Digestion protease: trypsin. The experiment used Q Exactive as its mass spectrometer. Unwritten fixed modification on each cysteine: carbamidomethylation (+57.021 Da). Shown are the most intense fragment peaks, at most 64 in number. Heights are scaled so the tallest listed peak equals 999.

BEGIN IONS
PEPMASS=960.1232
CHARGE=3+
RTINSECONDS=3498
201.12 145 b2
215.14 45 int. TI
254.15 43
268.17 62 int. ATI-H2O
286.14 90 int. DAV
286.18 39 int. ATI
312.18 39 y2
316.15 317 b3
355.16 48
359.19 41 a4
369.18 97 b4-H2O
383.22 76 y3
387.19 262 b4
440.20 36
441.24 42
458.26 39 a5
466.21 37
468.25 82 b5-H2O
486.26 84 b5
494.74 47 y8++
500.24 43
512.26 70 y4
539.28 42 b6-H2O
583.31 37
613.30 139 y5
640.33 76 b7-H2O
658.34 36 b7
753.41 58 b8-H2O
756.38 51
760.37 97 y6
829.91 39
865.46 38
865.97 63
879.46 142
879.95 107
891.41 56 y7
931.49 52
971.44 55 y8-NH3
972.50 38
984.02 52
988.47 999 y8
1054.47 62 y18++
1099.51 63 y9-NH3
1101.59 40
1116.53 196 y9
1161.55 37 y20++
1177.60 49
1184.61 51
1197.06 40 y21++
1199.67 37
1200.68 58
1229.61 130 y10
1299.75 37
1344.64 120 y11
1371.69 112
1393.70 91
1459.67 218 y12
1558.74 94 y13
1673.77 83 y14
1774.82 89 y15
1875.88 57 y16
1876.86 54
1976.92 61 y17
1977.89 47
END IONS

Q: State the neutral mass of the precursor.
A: Result 2877.348 Da; calc: (m/z − 1.00728) × 3.

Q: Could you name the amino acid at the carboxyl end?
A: It is arginine (R).

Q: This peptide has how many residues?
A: It has 26 residues.

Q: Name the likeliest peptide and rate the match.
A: SLDAVATIMTTTDVDDLQPMFTEAHR
Estimated confidence: near certain

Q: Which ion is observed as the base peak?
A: mz=988.47; ion=y8; description=the last 8 residues (PMFTEAHR), charge 1+

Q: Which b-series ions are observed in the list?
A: b2, b3, b4, b5 and b7.

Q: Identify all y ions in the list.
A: y2, y3, y4, y5, y6, y7, y8, y9, y10, y11, y12, y13, y14, y15, y16, y17, y18, y20 and y21.

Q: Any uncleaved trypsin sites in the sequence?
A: No site was missed.